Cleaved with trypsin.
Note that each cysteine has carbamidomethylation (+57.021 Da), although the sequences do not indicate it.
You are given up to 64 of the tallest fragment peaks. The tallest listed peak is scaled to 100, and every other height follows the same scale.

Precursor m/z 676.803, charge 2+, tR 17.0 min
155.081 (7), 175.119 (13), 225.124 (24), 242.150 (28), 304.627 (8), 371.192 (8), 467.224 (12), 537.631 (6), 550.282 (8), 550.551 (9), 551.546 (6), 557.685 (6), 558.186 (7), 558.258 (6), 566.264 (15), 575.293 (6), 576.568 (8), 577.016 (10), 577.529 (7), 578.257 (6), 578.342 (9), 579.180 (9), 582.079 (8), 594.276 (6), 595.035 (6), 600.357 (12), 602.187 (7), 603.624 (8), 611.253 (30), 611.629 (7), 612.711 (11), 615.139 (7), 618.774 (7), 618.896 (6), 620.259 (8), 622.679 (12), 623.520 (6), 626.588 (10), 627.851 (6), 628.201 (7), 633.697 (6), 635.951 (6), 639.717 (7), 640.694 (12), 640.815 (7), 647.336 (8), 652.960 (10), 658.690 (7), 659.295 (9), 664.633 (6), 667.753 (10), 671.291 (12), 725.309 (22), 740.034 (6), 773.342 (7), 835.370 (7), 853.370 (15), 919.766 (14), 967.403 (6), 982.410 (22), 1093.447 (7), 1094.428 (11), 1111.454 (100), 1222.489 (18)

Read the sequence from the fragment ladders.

Neutral precursor mass: 1351.591 Da, from m/z 676.803 at charge 2+.

The y series is read from the C-terminus and starts from water plus a proton (19.018):
y1 175.119: +156.101 = R
y3 467.224: +292.105 = a mass that would fit E + Y
y5 725.309: +258.085 = perhaps E + E
y6 853.370: +128.061 = Q
y7 982.410: +129.040 = E
y8 1111.454: +129.044 = E
Intact peptide (MH+) less the final y ion: 241.14 = a mass that would fit L/I + Q

Series: b; read from: N-terminus; start: a proton (1.007):
b2 242.150: +241.143 = a mass that would fit L/I + Q
b3 371.192: +129.042 = E

From these steps alone: <241.143>EEQ<258.085><292.105>R.

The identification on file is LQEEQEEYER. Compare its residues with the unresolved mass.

- LQ: calculated 241.143, observed 241.143
- EE: calculated 258.085, observed 258.085
- YE: calculated 292.106, observed 292.105
Peptide mass: 1351.589 Da (calculated).

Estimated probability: 0.99
Fragment ions: 1111.45 [y(8)] | 611.25 [y(9)-H2O^2+] | 242.15 [b(2)] | 225.12 [b(2)-NH3] | 982.41 [y(7)] | 725.31 [y(5)] | 1222.49 [y(9)-NH3] | 853.37 [y(6)] | 175.12 [y(1)] | 467.22 [y(3)] | 1094.43 [y(8)-NH3] | 371.19 [b(3)] | 620.26 [y(9)^2+] | 1093.45 [y(8)-H2O] | 578.26 [y(4)-H2O]